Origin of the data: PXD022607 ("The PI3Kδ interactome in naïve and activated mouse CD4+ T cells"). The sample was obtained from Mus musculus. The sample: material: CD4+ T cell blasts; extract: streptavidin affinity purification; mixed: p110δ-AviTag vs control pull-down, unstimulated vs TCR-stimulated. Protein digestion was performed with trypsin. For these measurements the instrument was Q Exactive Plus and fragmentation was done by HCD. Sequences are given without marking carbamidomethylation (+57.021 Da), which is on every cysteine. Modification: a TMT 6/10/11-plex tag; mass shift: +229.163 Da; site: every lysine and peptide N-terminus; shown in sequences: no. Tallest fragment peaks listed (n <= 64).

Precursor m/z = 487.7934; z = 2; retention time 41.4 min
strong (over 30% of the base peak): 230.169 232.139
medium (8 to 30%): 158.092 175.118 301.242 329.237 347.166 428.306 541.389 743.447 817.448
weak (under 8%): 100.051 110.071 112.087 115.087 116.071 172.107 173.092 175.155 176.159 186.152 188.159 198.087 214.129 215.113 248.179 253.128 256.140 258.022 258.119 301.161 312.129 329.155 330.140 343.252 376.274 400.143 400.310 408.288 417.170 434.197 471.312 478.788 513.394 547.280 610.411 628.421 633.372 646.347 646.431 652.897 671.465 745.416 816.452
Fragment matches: imm(R-17) = 112.087, y1-17 = 158.092, y1 = 175.118, y2-18 = 214.129, y2-17 = 215.113, intact tag = 230.169, y2 = 232.139, a1 = 301.242, y3-18 = 329.155, b1 = 329.237, y3-17 = 330.140, y3 = 347.166, a2 = 400.310, y4-17 = 417.170, b2 = 428.306, y4 = 434.197, p-18^2 = 478.788, a3 = 513.394, b3 = 541.389, y5 = 547.280, b4-18 = 610.411, b4 = 628.421, y6 = 646.347, b5 = 743.447
What it could be:
  VVISN[Deamidated]GR [confident, 99%]
Mass error: -3.8 ppm
Bonds covered: 6 of 6
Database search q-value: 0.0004
Protein: UDP-glucose:glycoprotein glucosyltransferase 1 (Uggt1, Q6P5E4)
Position in protein: 892-898
Neutral mass: 973.572 Da
Stretches of unproven order: none